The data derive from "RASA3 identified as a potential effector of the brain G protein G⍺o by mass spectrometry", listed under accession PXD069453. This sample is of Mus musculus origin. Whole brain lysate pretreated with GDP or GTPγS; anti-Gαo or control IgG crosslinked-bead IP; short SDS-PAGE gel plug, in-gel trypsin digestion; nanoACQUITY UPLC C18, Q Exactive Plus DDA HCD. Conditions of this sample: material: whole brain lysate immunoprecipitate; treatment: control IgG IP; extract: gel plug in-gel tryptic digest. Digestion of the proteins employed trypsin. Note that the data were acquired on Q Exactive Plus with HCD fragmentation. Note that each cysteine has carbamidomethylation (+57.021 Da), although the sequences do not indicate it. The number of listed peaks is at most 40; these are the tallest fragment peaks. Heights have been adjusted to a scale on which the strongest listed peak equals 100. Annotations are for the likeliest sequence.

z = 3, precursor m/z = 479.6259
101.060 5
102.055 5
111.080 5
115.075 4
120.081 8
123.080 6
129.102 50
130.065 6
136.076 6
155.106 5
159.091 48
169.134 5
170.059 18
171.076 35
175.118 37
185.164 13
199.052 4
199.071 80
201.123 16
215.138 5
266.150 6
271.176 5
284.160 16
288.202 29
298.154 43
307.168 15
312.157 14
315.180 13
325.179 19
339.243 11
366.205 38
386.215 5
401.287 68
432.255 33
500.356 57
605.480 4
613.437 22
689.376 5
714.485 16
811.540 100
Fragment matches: {"811.540": "y(7)", "199.071": "b(2)", "401.287": "y(3)", "500.356": "y(4)", "159.091": "imm W", "175.118": "y(1)", "171.076": "a(2)", "288.202": "y(2)", "613.437": "y(5)", "284.160": "a(3)", "714.485": "y(6)", "312.157": "b(3)", "315.180": "internal WK", "271.176": "y(2)-17", "215.138": "internal TL"}
Best hit: [Delta:H(2)C(2)]-DGIWKPTLVILR
Confidence: probable, 85%
Other candidates: something else, outside chance, 15%
Monoisotopic mass: 1435.8551 Da
Error: +0.5 ppm
Backbone bonds with an ion: 9 of 11
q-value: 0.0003
Neutral mass: 1435.856 Da
Order not shown by the fragments: D1-G2, W4-K5